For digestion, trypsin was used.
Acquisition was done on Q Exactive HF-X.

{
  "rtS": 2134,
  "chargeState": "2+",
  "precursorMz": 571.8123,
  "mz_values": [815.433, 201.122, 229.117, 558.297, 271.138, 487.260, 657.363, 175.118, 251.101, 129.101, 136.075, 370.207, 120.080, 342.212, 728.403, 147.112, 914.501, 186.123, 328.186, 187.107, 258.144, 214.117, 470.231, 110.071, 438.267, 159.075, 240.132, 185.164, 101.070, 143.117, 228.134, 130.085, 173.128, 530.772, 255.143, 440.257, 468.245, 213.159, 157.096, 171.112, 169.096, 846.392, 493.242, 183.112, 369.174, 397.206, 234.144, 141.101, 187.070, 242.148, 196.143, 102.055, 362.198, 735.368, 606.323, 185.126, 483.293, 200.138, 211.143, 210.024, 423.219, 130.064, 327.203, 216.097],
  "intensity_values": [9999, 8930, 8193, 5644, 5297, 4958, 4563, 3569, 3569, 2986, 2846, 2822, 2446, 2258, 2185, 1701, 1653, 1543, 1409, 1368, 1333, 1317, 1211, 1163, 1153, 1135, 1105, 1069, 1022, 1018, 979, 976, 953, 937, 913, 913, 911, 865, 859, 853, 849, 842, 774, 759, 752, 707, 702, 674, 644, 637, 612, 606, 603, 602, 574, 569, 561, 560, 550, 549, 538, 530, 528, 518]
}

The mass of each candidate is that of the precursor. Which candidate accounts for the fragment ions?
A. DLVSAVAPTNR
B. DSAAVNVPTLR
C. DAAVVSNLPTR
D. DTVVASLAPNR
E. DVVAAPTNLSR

A, i.e. DLVSAVAPTNR.

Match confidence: 99%
Ion assignments:
  141.101 AP-CO internal
  143.117 AV-CO internal
  159.075 SA internal
  169.096 AP internal
  171.112 AV internal
  175.118 y1
  185.164 LV-CO internal
  187.107 VS internal
  201.122 a2
  213.159 LV internal
  216.097 TN internal
  229.117 b2
  240.132 VSA-H2O internal
  242.148 AVA internal
  258.144 VSA internal
  271.138 y5-NH3(2+)
  328.186 b3
  397.206 b4-H2O
  468.245 b5-H2O
  470.231 y4-NH3
  487.260 y4
  558.297 y5
  657.363 y6
  728.403 y7
  815.433 y8
  914.501 y9